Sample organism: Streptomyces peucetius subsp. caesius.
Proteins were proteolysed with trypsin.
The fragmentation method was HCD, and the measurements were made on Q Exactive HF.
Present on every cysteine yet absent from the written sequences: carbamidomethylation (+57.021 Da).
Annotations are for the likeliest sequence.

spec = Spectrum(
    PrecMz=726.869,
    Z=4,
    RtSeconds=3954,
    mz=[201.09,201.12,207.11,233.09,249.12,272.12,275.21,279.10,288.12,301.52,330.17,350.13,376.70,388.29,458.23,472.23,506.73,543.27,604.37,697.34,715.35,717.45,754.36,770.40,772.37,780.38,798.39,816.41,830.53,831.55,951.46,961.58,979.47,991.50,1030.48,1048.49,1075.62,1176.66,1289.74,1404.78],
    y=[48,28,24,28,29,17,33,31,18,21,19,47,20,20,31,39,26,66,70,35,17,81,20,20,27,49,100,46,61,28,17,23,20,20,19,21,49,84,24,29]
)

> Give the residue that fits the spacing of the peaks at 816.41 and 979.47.
The gap comes to 163.06. The residue that fits is tyrosine (Y), residue mass 163.06.

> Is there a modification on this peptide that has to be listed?
Negative.

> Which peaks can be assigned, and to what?
275.21 y2+ +KK; 388.29 y3+ +I; 604.37 y5+ +SE; 717.45 y6+ +I; 830.53 y7+ +I; 961.58 y8+ +M; 1075.62 y9+ +N; 1176.66 y10+ +T; 1289.74 y11+ +I; 1404.78 y12+ +D; 715.35 b7+; 816.41 b8+ +T; 979.47 b9+ +Y; 472.23 b4-H2O+; 543.27 b5-H2O+; 697.34 b7-H2O+; 798.39 b8-H2O+; 1048.49 b10-H2O+; 249.12 a2+; 201.09 int AE; 201.12 int IS; 272.12 int AEA; 279.10 int YD; 288.12 int SAE; 330.17 int DIT; 350.13 int AYD

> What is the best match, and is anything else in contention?
EFGRAPGTYSAEAYDITNMIISEIKK, 0.99

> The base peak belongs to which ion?
m/z 798.39 = b8-H2O+; the first 8 residues (EFGRAPGT), charge 1+ after loss of water.

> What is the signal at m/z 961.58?
The peak at m/z 961.58 comes from y8+, that is, the last 8 residues (MIISEIKK), charge 1+.

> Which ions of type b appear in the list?
b7, b8 and b9.